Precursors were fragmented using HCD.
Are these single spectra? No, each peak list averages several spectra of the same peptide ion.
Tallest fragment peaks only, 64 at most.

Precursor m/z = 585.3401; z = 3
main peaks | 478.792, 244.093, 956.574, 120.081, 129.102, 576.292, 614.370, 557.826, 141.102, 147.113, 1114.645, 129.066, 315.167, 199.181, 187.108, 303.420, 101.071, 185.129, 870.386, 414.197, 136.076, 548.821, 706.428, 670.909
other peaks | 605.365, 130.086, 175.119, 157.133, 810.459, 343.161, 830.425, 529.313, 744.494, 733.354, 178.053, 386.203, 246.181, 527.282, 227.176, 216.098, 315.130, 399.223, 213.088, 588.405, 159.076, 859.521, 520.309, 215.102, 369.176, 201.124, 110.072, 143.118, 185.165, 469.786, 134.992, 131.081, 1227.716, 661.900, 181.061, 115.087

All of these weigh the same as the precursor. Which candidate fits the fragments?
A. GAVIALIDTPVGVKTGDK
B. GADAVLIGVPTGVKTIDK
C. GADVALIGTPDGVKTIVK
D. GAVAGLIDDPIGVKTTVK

(C)
Number of matched b and y ions: 2 for A, 12 for B, 19 for C and 4 for D.

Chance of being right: 99%
Ion assignments: 101.071 (a(2)) | 129.066 (b(2)) | 129.102 (y(1)-H2O) | 130.086 (y(1)-NH3) | 131.081 (int. GT-CO) | 147.113 (y(1)) | 157.133 (int. AL-CO) | 159.076 (int. GT) | 185.129 (int. AL) | 187.108 (int. DV-CO) | 199.181 (int. LI-CO) | 213.088 (int. PD) | 215.102 (int. DV) | 216.098 (a(3)) | 227.176 (int. LI) | 244.093 (b(3)) | 246.181 (y(2)) | 315.167 (a(4)) | 343.161 (b(4)) | 369.176 (int. PDGV) | 386.203 (a(5)) | 399.223 (int. DVAL) | 414.197 (b(5)) | 469.786 (y(9)-H2O^2) | 478.792 (y(9)^2) | 520.309 (y(10)-H2O^2) | 527.282 (b(6)) | 529.313 (y(10)^2) | 548.821 (y(11)-H2O^2) | 557.826 (y(11)^2) | 588.405 (y(5)) | 605.365 (y(12)-H2O^2) | 614.370 (y(12)^2) | 661.900 (y(13)-H2O^2) | 670.909 (y(13)^2) | 706.428 (y(14)^2) | 744.494 (y(7)) | 859.521 (y(8)) | 956.574 (y(9)) | 1114.645 (y(11)) | 1227.716 (y(12))